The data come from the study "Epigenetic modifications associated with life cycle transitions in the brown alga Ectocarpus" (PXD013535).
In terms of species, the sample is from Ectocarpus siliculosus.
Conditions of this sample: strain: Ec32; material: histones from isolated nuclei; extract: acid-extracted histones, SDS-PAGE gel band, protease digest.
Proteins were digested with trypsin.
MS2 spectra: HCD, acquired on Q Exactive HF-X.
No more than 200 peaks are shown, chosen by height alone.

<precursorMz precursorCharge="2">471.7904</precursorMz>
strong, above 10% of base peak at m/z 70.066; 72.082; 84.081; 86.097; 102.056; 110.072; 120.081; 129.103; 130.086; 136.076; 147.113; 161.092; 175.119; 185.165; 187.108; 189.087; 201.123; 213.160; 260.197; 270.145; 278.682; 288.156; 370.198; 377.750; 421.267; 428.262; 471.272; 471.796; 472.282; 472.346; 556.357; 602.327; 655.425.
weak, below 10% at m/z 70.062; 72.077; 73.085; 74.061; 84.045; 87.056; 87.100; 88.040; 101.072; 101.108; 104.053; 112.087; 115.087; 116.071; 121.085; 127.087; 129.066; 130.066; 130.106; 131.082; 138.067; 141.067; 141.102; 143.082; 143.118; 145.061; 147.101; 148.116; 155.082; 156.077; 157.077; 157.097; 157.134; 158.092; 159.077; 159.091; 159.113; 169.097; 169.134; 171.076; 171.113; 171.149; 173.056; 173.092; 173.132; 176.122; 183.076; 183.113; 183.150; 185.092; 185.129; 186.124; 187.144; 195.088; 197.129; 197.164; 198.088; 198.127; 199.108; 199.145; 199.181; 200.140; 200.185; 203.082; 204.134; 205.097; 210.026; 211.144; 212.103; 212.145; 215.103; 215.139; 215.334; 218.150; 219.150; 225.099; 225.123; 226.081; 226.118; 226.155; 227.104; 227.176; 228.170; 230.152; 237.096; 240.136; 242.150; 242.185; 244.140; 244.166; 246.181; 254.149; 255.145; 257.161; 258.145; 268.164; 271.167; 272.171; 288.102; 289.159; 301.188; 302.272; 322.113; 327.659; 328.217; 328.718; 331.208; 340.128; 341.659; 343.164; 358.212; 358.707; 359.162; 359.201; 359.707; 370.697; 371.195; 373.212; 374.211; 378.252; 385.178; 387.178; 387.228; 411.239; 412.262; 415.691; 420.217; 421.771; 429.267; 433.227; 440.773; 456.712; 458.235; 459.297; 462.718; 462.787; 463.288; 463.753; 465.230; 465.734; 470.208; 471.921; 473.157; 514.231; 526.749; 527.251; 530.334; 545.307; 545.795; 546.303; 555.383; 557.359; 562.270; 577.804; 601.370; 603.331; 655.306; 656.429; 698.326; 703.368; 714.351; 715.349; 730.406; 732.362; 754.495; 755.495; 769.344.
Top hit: TSVVKPGVR
Certainty: 99%
Could also be: -
Molecular formula: C41H75N13O12
Monoisotopic mass: 941.5658 Da
Precursor mass error: +0.5 ppm
Matched intensity: 33%
Bonds covered: 7 of 8
Protein match: Uncharacterized protein (Esi_0125_0028, D7FJ04)
Residues: 324-332
Species: Ectocarpus siliculosus
Specificity: one end was not made by the enzyme
Stretches of unproven order: G7-V8
Ion assignments: 175.119 y(1) | 331.208 y(3) | 428.262 y(4) | 556.357 y(5) | 278.682 y(5)++ | 655.425 y(6) | 328.217 y(6)++ | 754.495 y(7) | 377.750 y(7)++ | 421.267 y(8)++ | 189.087 b(2) | 288.156 b(3) | 387.228 b(4) | 158.092 y(1)-NH3 | 257.161 y(2)-NH3 | 411.239 y(4)-NH3 | 412.262 y(8)-H2O++ | 171.076 b(2)-H2O | 270.145 b(3)-H2O | 74.061 a(1) | 161.092 a(2) | 462.787 precursor-H2O++ | 254.149 int PGV | 70.066 P immonium | 72.082 V immonium | 84.081 K-NH3 immonium | 101.108 K immonium | 112.087 R-NH3 immonium | 73.085 V immonium isotope | 176.122 y(1) isotope | 289.159 b(3) isotope | 328.718 y(6)++ isotope | 378.252 y(7)++ isotope | 421.771 y(8)++ isotope | 429.267 y(4) isotope | 463.288 precursor-H2O++ isotope | 557.359 y(5) isotope | 656.429 y(6) isotope | 755.495 y(7) isotope